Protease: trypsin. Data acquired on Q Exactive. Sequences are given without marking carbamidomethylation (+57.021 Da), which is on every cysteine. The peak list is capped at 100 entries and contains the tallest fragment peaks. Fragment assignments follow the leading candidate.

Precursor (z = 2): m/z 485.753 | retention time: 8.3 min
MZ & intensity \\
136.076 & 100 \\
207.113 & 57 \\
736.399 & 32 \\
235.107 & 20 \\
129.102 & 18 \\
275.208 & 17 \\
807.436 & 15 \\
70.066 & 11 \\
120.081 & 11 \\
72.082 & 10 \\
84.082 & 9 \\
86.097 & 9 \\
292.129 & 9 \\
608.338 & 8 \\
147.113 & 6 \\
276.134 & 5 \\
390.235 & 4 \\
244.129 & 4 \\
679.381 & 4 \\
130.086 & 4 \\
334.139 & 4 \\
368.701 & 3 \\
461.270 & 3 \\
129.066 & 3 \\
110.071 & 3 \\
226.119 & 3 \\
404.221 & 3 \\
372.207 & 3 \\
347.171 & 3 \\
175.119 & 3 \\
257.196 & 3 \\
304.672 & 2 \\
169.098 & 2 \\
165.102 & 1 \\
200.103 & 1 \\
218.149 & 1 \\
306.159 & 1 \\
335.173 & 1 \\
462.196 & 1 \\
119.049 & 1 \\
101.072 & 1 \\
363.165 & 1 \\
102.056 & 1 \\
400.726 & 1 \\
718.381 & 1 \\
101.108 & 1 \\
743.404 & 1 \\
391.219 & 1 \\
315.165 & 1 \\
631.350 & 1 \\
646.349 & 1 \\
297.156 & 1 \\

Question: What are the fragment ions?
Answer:
147.113: y_1 +K
275.208: y_2 +K
390.235: y_3 +D
461.270: y_4 +A
608.338: y_5 +F
304.672: y_5(2+)
679.381: y_6 +A
736.399: y_7 +G
368.701: y_7(2+)
807.436: y_8 +A
404.221: y_8(2+)
235.107: b_2 +YA
292.129: b_3 +G
363.165: b_4 +A
129.102: y_1-18
130.086: y_1-17
257.196: y_2-18
718.381: y_7-18
207.113: a_2
335.173: a_4
101.072: int AG-28
129.066: int AG
200.103: int AGA
244.129: int DK
276.134: int GAF
315.165: int ADK
334.139: int FAD
347.171: int AGAF
84.082: imm. K-17
101.108: imm. K
120.081: imm. F
136.076: imm. Y

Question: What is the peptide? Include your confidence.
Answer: YAGAFADKK
Conf.: 99%

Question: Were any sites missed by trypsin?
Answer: The number of missed sites is 1: after K8.